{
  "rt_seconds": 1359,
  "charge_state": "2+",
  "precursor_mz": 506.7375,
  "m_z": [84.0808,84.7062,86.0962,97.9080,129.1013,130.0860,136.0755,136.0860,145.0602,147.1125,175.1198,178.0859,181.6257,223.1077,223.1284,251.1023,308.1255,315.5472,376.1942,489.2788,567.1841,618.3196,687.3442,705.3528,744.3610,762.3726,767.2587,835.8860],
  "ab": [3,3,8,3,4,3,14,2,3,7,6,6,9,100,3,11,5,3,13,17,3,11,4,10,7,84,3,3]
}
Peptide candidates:
#1 SYGSEISNR: firm, 99%
Calculated monoisotopic mass: 1011.4621 Da; Cleavages seen: 6 of 8; Observed mass: 1011.460 Da; Specificity: one end was not made by the enzyme; Residues whose order the peaks leave open: S1-Y2, S7-N8
Explained peaks: 223.1077 = a2 | 762.3726 = y7 | 489.2788 = y4 | 136.0755 = Imm-Y | 376.1942 = y3 | 251.1023 = b2 | 618.3196 = y5 | 705.3528 = y6 | 86.0962 = Imm-L/I | 744.3610 = y7-H2O | 175.1198 = y1 | 308.1255 = b3 | 687.3442 = y6-H2O | 145.0602 = internal GS

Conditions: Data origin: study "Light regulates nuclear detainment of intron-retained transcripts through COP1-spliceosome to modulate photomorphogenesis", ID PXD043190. organism=Arabidopsis thaliana. Experimental condition: genotype: DCS1 overexpression (YFP tag); treatment: immunoprecipitation bait DCS1 (YFP tag). Protein cleavage by trypsin. Fragmentation: HCD; instrument: Orbitrap Fusion.